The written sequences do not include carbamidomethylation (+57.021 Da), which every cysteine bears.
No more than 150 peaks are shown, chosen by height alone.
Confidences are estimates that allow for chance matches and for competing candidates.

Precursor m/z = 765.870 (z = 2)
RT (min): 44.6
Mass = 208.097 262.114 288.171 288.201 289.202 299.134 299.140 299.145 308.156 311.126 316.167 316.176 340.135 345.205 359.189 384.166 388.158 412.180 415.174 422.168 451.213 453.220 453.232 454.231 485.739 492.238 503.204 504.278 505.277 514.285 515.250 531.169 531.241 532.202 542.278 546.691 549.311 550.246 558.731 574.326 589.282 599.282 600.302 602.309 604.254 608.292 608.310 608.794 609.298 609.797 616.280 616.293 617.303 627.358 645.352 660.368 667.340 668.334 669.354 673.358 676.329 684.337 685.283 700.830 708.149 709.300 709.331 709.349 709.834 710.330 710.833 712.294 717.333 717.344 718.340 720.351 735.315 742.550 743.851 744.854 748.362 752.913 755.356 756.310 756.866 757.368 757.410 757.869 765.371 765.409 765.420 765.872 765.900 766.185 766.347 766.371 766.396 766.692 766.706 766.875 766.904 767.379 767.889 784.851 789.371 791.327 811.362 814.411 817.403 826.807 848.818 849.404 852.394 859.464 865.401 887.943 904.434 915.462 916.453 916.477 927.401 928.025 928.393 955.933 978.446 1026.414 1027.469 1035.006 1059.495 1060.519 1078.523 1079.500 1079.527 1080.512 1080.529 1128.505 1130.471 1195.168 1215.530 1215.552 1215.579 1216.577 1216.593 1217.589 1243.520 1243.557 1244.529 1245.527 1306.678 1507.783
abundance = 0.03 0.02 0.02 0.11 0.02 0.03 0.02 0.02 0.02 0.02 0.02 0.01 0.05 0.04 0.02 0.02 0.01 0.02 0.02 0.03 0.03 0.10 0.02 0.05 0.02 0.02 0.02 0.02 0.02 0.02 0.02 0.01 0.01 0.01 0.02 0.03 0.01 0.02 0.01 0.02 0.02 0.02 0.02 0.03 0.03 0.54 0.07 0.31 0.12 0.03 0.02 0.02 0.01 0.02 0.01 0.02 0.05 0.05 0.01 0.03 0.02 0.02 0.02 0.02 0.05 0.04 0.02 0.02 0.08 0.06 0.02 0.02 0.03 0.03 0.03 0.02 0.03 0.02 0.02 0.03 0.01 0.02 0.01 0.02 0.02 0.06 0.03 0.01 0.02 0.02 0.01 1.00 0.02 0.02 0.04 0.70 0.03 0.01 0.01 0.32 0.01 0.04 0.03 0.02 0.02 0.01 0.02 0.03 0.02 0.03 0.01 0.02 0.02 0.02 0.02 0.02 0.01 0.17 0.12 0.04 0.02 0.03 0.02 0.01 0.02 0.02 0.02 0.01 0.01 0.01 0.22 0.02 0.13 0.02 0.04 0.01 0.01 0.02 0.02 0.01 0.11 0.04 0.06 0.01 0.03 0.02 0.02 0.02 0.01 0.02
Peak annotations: 288.171 (a2) | 288.201 (y2) | 289.202 (y2 M+1) | 316.167 (b2) | 453.220 (b3) | 503.204 (internal W[Oxidation]HY) | 504.278 (y4) | 531.241 (y8-NH3++) | 599.282 (y9-H2O++) | 604.254 (internal W[Oxidation]HYT) | 608.292 (y9++) | 608.794 (y9++ M+1) | 609.298 (y9++ M+2) | 609.797 (y9++ M+3) | 616.293 (b4) | 667.340 (y5) | 700.830 (y10-NH3++) | 709.331 (y10++) | 717.333 (b5) | 756.866 (parent-H2O++) | 757.368 (parent-NH3++) | 757.869 (parent-NH3++ M+1) | 765.872 (parent++) | 814.411 (y6) | 915.462 (y7) | 1027.469 (b7) | 1060.519 (y8-H2O) | 1078.523 (y8) | 1079.527 (y8 M+1) | 1080.529 (y8 M+2) | 1128.505 (b8) | 1215.552 (a9) | 1215.579 (y9) | 1216.577 (y9 M+1) | 1216.593 (y9 M+1) | 1217.589 (y9 M+2) | 1243.557 (b9)
Best hit: IW[Oxidation]HYTFYTDLR, 0.90
Modifications: oxidation on W2
Monoisotopic mass: 1529.7303 Da
Source protein: Actin, cytoplasmic 2 (NEF87_003313, A0ABY6HUK8)
Residues: 88-98
Taxon: Candidatus Lokiarchaeum
Stretches of unproven order: L10-R11

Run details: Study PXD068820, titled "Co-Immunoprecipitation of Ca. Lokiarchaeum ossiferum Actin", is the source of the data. The sample was taken from Candidatus Lokiarchaeum ossiferum. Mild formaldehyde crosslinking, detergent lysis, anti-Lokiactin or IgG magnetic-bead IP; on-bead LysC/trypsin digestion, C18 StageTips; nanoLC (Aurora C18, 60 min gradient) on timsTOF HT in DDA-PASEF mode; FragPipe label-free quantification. Sample details: material: formaldehyde-crosslinked cell lysate; treatment: anti-Lokiactin antibody pull-down; extract: immunoprecipitation, on-bead digest. Digest: trypsin. Instrument = timsTOF HT.